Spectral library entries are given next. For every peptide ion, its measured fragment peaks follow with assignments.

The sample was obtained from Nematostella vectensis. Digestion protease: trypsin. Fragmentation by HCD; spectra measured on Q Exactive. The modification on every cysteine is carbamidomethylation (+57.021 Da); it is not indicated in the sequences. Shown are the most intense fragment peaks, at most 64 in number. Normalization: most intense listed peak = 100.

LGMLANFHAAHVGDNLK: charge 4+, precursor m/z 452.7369
129.102;62 y1-H2O
130.086;36 y1-NH3
136.076;27
143.118;29 a2
147.113;44 y1
157.134;23
159.092;16
161.074;47
171.113;44 b2
171.149;43
175.119;34
185.128;16
186.088;21
189.069;46
199.181;51
201.123;15
217.137;46
251.121;15
253.130;21
260.196;15 y2
279.115;14
285.134;14
288.203;59
302.152;18 b3
308.171;25 internal AHV
374.242;21 y3
419.915;29
449.749;23
465.237;22 y13³⁺
470.213;16 internal ANFH
492.290;18
495.235;93
503.267;23
506.792;14
511.326;17
531.281;70 y10²⁺
546.287;49 y5
554.799;13
555.299;17
563.805;17
564.305;45
567.761;14
580.287;39
604.814;24 y11²⁺
610.301;16
620.847;40
624.297;33
629.822;23
645.362;28 y6
661.831;46 y12²⁺
673.396;16
674.392;22
675.348;14
697.351;100 y13²⁺
739.323;34
753.895;62 y14²⁺
760.426;14
761.425;22
782.413;17 y7
852.399;39
853.451;33 y8
885.479;27
924.488;42 y9
989.461;14
Match probability: 99%